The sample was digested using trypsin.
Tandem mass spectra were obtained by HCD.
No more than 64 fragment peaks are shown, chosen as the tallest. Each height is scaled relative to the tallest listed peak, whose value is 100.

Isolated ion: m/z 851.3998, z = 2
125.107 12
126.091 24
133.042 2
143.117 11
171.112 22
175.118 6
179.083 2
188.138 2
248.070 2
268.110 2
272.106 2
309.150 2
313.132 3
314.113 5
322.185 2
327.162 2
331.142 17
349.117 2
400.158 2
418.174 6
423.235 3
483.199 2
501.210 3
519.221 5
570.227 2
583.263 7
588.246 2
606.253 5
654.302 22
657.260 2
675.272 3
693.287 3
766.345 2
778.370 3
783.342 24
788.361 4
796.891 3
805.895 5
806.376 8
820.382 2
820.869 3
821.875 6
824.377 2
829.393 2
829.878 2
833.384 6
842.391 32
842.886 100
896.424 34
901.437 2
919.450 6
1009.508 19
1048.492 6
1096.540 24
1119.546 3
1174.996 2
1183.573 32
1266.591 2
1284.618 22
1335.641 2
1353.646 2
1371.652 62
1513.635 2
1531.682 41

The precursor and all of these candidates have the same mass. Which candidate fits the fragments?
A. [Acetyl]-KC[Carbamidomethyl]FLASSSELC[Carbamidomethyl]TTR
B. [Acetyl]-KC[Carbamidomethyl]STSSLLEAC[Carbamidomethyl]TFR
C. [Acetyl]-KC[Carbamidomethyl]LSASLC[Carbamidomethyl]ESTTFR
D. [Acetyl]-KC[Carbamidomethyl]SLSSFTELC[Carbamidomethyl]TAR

Pick B, [Acetyl]-KC[Carbamidomethyl]STSSLLEAC[Carbamidomethyl]TFR. Tally of matched b and y ions: 6 for A, 22 for B, 8 for C and 8 for D.

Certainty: firm, 99%
Peak annotations: precursor-NH3²⁺ (842.886), y12 (1371.652), y13 (1531.682), y7 (896.424), y10 (1183.573), precursor-H2O²⁺ (842.391), y6 (783.342), y9 (1096.540), y11 (1284.618), b1 (171.112), y5 (654.302), y8 (1009.508), b2 (331.142), a1 (143.117), y4 (583.263), b8 (919.450), y1 (175.118), b3 (418.174), b9 (1048.492), b4 (519.221), b5 (606.253), b2-NH3 (314.113), b7-H2O (788.361), b2-H2O (313.132), y3 (423.235), b4-H2O (501.210), b6 (693.287), b6-H2O (675.272), y12-H2O (1353.646), immonium C(cam) (133.042), y2 (322.185), b5-H2O (588.246), b8-H2O (901.437), int. C[Carbamidomethyl]ST (349.117), y13²⁺ (766.345), int. C[Carbamidomethyl]S (248.070)